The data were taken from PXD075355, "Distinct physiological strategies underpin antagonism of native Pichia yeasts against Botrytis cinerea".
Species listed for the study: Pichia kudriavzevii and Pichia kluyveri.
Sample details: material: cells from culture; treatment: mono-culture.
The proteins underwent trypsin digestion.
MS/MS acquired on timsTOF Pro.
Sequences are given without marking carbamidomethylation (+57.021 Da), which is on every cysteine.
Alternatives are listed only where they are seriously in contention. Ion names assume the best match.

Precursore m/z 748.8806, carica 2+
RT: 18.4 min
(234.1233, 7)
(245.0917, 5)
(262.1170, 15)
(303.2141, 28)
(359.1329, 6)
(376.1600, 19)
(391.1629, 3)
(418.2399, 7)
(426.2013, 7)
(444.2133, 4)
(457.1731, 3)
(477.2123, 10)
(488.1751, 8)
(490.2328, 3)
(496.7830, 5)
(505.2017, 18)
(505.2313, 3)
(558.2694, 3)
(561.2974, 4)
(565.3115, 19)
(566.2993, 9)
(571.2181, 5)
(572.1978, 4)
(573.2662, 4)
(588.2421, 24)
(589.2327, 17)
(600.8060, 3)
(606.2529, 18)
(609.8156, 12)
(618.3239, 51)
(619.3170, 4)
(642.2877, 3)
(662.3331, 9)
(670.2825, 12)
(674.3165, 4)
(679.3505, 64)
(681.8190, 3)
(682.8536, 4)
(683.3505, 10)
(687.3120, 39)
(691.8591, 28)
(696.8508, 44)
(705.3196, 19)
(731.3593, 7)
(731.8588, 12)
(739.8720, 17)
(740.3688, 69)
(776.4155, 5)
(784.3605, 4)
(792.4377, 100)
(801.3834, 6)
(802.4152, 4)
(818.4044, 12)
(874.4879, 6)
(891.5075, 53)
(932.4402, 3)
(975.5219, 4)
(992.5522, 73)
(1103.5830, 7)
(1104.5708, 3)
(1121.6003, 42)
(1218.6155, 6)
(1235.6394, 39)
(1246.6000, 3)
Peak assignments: 792.4377 is y(6); 992.5522 is y(8); 740.3688 is parent-NH3²⁺; 679.3505 is y(5); 891.5075 is y(7); 618.3239 is y(10)²⁺; 1121.6003 is y(9); 687.3120 is b(6)-H2O; 1235.6394 is y(10); 691.8591 is y(11)²⁺; 303.2141 is y(2); 588.2421 is b(5)-H2O; 565.3115 is y(4); 705.3196 is b(6); 376.1600 is b(3); 606.2529 is b(5); 505.2017 is b(4); 739.8720 is parent-H2O²⁺; 589.2327 is b(5)-NH3; 262.1170 is b(2); 609.8156 is y(10)-NH3²⁺; 818.4044 is b(7); 683.3505 is y(11)-NH3²⁺; 477.2123 is a(4); 662.3331 is y(5)-NH3; 488.1751 is b(4)-NH3; 418.2399 is y(3); 1103.5830 is y(9)-H2O; 234.1233 is a(2); 359.1329 is b(3)-NH3; 874.4879 is y(7)-NH3; 1218.6155 is y(10)-NH3; 801.3834 is b(7)-NH3; 245.0917 is b(2)-NH3; 496.7830 is y(8)²⁺; 682.8536 is y(11)-H2O²⁺; 975.5219 is y(8)-NH3; 561.2974 is y(9)²⁺; 932.4402 is b(8); 391.1629 is FNE internal; 490.2328 is INFD internal; 1104.5708 is y(9)-NH3
Top hit: NFNETVINFDKR, 99%
Formula: C66H101N19O21; Theoretical neutral mass: 1495.7419 Da; Bond coverage: 10 of 11; Measured neutral mass: 1495.747 Da; Order not fixed by the main ion series: K11-R12